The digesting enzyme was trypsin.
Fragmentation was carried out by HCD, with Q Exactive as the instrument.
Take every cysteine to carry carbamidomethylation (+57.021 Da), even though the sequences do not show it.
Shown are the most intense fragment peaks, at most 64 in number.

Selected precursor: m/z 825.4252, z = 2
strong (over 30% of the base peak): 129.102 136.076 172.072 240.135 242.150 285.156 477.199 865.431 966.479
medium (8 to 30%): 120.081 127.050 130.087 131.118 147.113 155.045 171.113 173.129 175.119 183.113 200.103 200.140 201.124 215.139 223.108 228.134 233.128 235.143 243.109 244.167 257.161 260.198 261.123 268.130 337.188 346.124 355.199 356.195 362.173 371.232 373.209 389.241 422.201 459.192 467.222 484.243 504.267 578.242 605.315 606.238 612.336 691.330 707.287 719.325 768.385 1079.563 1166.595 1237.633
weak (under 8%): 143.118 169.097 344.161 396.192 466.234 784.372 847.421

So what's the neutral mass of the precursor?
That works out to 1648.836 Da: (m/z − 1.00728) × 2.

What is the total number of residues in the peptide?
Number of residues: 15.

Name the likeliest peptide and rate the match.
GNLQASLTPYTDELK
Probability correct: 0.99

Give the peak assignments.
129.102 y1-H2O | 130.087 y1-NH3 | 136.076 immonium Y | 147.113 y1 | 155.045 b2-NH3 | 172.072 b2 | 173.129 SL-CO internal | 183.113 SL-H2O internal | 200.103 QA internal | 200.140 NL-CO internal | 201.124 SL internal | 215.139 LT internal | 228.134 NL internal | 233.128 PY-CO internal | 242.150 LQ internal | 257.161 a3 | 260.198 y2 | 261.123 PY internal | 268.130 b3-NH3 | 285.156 b3 | 344.161 TPY-H2O internal | 346.124 TDE internal | 356.195 NLQ internal | 362.173 TPY internal | 371.232 y3-H2O | 373.209 ASLT internal | 389.241 y3 | 396.192 b4-NH3 | 467.222 b5-NH3 | 477.199 PYTD internal | 504.267 y4 | 605.315 y5 | 606.238 PYTDE internal | 719.325 PYTDEL internal | 768.385 y6 | 847.421 y7-H2O | 865.431 y7 | 966.479 y8 | 1079.563 y9 | 1166.595 y10 | 1237.633 y11

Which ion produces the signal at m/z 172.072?
The annotation at m/z 172.072 is b2, which stands for the first 2 residues (GN), charge 1+.